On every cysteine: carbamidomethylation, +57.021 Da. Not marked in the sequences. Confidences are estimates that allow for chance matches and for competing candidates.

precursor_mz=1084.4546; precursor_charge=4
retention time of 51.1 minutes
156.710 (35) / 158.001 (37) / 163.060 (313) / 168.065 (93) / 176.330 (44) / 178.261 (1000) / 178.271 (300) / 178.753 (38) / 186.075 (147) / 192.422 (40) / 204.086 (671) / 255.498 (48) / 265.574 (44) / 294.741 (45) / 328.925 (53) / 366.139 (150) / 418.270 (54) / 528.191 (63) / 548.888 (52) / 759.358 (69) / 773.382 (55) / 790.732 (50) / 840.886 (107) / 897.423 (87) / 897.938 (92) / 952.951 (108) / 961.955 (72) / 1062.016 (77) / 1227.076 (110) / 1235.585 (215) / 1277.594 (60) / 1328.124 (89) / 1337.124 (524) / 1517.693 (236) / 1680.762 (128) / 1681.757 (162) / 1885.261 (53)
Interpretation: AN(HexNAc2Hex9)YSLQIYPDESHYFHSASLK
Posterior probability: 90%
Mods: an N-glycan of composition HexNAc2Hex9 on N2; Monoisotopic mass: 4333.7943 Da; Mass error: -1.1 ppm; Explained intensity: 52%; Observed mass: 4333.789 Da
Ions assigned:
mz,ion
168.065,oxonium HexNAc-2H2O
186.075,oxonium HexNAc-H2O
204.086,oxonium HexNAc
366.139,oxonium HexHexNAc
418.270,y(4)
528.191,oxonium Hex2HexNAc
759.358,y(13)++
773.382,b(7)-NH3
840.886,y(14)++
897.423,y(15)++
952.951,y(16)-NH3++
1235.585,Y0++
1337.124,Y1++
1517.693,y(13)
1680.762,y(14)
1681.757,b(14)

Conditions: Conditions of this sample: organism: Papio (baboon). Digest: trypsin. Data were collected with HCD fragmentation on Orbitrap Fusion Lumos.